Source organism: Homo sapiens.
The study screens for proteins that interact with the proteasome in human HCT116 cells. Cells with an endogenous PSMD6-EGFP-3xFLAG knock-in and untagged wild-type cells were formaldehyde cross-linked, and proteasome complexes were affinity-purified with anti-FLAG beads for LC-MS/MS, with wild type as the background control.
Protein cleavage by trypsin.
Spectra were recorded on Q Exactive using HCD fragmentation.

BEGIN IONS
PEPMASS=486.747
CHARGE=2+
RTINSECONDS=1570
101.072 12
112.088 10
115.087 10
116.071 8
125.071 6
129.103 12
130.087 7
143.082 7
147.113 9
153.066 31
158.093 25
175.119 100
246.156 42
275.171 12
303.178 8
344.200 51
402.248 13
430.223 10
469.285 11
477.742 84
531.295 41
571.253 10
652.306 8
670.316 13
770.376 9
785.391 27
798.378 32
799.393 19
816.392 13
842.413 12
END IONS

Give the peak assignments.
175.12: y1; 303.18: y2; 402.25: y3; 531.30: y4; 344.20: y5^2; 430.22: y7^2; 571.25: b5; 670.32: b6; 798.38: b7; 158.09: y1-NH3; 785.39: y6-NH3; 842.41: y7-NH3; 153.07: b2-H2O; 652.31: b6-H2O; 143.08: a2; 477.74: precursor-H2O^2; 101.07: Q immonium; 112.09: R-NH3 immonium

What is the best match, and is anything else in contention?
(ac)-AGDREVQR 85%

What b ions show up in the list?
b5, b6 and b7.

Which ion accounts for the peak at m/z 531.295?
m/z: 531.295 | Ion: y4 | Description: the last 4 residues (EVQR), charge 1+

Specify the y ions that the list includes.
y1, y2, y3, y4, y5 and y7.

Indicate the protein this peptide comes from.
26S proteasome regulatory subunit 6A (PSMC3, P17980), residues 301 to 308.